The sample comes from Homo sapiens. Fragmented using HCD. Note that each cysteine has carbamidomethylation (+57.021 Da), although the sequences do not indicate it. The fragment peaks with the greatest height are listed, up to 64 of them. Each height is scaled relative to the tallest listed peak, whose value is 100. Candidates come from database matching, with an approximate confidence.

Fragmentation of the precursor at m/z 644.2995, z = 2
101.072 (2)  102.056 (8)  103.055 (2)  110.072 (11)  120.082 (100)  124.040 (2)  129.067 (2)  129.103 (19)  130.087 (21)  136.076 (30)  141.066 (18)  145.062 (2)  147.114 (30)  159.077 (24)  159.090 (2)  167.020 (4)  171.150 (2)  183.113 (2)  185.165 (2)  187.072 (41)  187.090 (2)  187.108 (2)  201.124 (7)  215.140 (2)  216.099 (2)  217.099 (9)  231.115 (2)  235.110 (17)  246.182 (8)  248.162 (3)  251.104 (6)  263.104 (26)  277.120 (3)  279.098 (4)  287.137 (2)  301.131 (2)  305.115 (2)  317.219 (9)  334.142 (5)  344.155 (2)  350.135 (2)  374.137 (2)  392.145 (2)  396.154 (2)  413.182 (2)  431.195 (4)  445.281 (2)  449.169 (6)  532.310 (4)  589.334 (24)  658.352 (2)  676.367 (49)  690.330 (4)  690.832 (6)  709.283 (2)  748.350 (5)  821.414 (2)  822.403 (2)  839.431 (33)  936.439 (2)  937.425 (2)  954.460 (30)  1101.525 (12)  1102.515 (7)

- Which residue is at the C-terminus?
  The residue is lysine (K).

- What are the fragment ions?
  101.07: immonium Q
102.06: immonium E
120.08: immonium F
129.10: y1-18
130.09: y1-17
136.08: immonium Y
145.06: internal SG
147.11: y1
159.08: a2
187.07: b2
216.10: internal SQ
235.11: internal FD-28
246.18: y2
251.10: internal YS
263.10: internal FD
277.12: internal EF
279.10: internal DY
287.14: internal SQA
317.22: y3
334.14: b3
374.14: internal EFD-18
392.15: internal EFD
445.28: y4
449.17: b4
532.31: y5
589.33: y6
658.35: y7-18
676.37: y7
821.41: y8-18
822.40: y8-17
839.43: y8
937.43: y9-17
954.46: y9
1101.53: y10

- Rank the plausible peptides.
  GEFDYSGSQAVK, probability 0.99